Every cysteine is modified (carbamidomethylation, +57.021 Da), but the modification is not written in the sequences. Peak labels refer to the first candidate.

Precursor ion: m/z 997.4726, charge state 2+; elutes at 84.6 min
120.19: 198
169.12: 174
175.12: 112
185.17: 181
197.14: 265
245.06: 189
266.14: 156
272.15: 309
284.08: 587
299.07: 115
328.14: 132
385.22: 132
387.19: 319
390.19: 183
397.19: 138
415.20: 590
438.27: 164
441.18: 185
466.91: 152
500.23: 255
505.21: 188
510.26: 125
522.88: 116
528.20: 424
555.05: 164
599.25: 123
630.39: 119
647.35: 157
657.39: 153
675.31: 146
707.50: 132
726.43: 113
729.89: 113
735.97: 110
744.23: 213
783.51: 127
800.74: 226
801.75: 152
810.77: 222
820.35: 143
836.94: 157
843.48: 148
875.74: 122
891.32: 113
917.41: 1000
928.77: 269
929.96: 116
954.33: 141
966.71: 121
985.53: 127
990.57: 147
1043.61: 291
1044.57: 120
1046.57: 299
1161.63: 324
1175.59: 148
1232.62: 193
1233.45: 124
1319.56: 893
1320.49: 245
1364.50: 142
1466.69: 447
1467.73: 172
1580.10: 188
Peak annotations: 175.12 = y1, 390.19 = y4, 505.21 = y5, 707.50 = y7, 820.35 = y8, 917.41 = y9, 1046.57 = y10, 1161.63 = y11, 1232.62 = y12, 1319.56 = y13, 1466.69 = y14, 185.17 = b2, 284.08 = b3, 415.20 = b4, 528.20 = b5, 675.31 = b6, 266.14 = b3-H2O, 397.19 = b4-H2O, 510.26 = b5-H2O, 657.39 = b6-H2O, 744.23 = b7-H2O, 387.19 = a4, 500.23 = a5, 647.35 = a6, 120.19 = immonium F, 1233.45 = y12 M+1, 1320.49 = y13 M+1, 1467.73 = y14 M+1
Rank 1: SPVMLFSADEPLAMDSGAR - 99%
Modifications: none
Chemical formula: C85H136N22O29S2
Monoisotopic mass: 1992.9285 Da
Intensity explained: 58%
Backbone bonds with an ion: 14 of 18
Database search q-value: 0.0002
Neutral mass: 1992.931 Da
Residues the ladder does not order: S1-P2, A13-M14, S16-A18

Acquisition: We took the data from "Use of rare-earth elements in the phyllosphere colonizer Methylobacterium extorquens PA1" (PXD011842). In terms of species, the sample is from Methylorubrum extorquens PA1. Recorded for this sample: strain: PA1; material: bacterial cells. The protease used was trypsin. The spectra come from Orbitrap Fusion, and fragmentation was by HCD. Fragments were measured at unit resolution, so match them within 0.5 m/z.